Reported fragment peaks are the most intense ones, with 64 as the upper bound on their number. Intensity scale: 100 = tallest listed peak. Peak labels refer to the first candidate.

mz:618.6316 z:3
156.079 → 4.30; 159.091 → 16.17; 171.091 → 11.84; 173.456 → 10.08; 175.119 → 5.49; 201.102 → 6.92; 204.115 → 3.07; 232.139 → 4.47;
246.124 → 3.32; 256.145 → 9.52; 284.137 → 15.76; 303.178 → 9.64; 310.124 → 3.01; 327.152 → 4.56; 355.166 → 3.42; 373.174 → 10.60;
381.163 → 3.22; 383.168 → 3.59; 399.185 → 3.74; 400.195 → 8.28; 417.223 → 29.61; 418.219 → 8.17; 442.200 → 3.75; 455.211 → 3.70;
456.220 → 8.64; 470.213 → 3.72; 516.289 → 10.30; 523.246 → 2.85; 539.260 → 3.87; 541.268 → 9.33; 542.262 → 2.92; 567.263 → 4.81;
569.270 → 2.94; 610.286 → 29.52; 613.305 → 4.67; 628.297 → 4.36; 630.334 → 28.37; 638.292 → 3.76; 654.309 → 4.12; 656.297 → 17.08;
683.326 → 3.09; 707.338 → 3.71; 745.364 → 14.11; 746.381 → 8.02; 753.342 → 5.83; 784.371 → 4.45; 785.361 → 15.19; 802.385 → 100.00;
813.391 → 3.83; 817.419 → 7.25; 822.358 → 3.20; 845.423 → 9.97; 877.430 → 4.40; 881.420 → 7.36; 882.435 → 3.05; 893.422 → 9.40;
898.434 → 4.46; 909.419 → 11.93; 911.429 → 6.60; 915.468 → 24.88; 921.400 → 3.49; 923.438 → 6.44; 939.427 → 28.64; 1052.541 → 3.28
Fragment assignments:
159.091,immonium W
175.119,y1
232.139,y2
303.178,y3
355.166,b3-H2O
373.174,b3
400.195,y4-NH3
417.223,y4
470.213,b8++
516.289,y5
523.246,b5-H2O
541.268,b5
569.270,int. PWLGD
613.305,y6-NH3
628.297,a6
630.334,y6
656.297,b6
745.364,y7
753.342,b7
784.371,y8-H2O
785.361,y8-NH3
802.385,y8
898.434,y9-NH3
911.429,a8
915.468,y9
921.400,b8-H2O
939.427,b8
Possible identities:
1) KEDPAS(+27.99)PWLGDNVNAGR: 60%
Precursor neutral mass: 1852.873 Da

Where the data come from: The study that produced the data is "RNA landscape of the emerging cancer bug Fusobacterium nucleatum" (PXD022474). The sample originates from Fusobacterium nucleatum subsp. nucleatum ATCC 23726. Experimental condition: strain: ATCC 23726. Proteolysis was carried out with trypsin. Instrument and fragmentation method: Orbitrap Fusion, HCD.